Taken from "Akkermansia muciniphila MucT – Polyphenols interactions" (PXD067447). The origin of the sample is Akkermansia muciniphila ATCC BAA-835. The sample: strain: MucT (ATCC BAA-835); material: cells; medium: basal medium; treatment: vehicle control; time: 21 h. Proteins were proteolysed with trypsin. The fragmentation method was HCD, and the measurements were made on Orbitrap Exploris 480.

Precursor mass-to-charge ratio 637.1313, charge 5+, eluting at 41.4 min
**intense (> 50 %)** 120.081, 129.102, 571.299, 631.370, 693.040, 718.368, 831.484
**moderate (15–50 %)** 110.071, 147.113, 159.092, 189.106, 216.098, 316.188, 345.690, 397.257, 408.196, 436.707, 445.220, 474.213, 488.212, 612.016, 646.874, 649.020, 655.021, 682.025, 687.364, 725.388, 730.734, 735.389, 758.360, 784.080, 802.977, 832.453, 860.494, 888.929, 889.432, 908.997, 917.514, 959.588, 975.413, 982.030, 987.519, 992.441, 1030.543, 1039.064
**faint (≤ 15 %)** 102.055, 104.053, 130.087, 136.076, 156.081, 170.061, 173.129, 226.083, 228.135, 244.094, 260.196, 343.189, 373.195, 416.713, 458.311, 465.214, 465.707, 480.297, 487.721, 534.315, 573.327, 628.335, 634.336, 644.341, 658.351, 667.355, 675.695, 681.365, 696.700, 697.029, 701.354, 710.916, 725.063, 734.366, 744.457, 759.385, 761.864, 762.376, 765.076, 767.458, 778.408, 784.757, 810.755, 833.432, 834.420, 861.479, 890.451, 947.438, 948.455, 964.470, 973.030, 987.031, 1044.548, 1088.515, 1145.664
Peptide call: WRLDFNGCLNENDALKFWKSLPHHLK
Est. probability: 0.99
Cleavages seen: 23 of 25
Protein match: Enolase C-terminal domain-containing protein (Amuc_1816, B2UN23)
Protein positions: 145-170
Taxon: Akkermansia muciniphila
Order taken from the database: W1-R2, L3-D4
Peaks accounted for:
m/z 631.37: y5
m/z 120.08: F immonium
m/z 571.30: b4
m/z 129.10: y1-H2O
m/z 693.04: y17³⁺
m/z 718.37: b5
m/z 831.48: y7
m/z 975.41: b8-NH3
m/z 889.43: b7
m/z 917.51: y15²⁺
m/z 730.73: y18³⁺
m/z 1039.06: y17²⁺
m/z 992.44: b8
m/z 982.03: y16²⁺
m/z 159.09: W immonium
m/z 802.98: y13²⁺
m/z 488.21: b8-NH3²⁺
m/z 445.22: b7²⁺
m/z 397.26: y3
m/z 110.07: H immonium
m/z 860.49: y14²⁺
m/z 1030.54: y17-NH3²⁺
m/z 408.20: b6-NH3²⁺
m/z 147.11: y1
m/z 655.02: y16³⁺
m/z 909.00: y15-NH3²⁺
m/z 646.87: y10²⁺
m/z 784.08: y20³⁺
m/z 216.10: internal-NE-CO
m/z 316.19: y5²⁺
m/z 612.02: y15³⁺
m/z 436.71: b7-NH3²⁺
m/z 959.59: y8
m/z 573.33: y9²⁺
m/z 260.20: y2
m/z 480.30: y8²⁺
m/z 710.92: y11²⁺
m/z 244.09: internal-NE
m/z 767.46: y12²⁺
m/z 228.14: internal-LN
m/z 102.06: E immonium
m/z 1145.66: y9
m/z 765.08: y19³⁺
m/z 744.46: y6
m/z 416.71: b6²⁺
m/z 973.03: y16-H2O²⁺
m/z 226.08: internal-NE-H2O
m/z 343.19: b2
m/z 701.35: b5-NH3
m/z 487.72: b8-H2O²⁺
m/z 534.32: y4
m/z 1088.52: b9-NH3
m/z 130.09: y1-NH3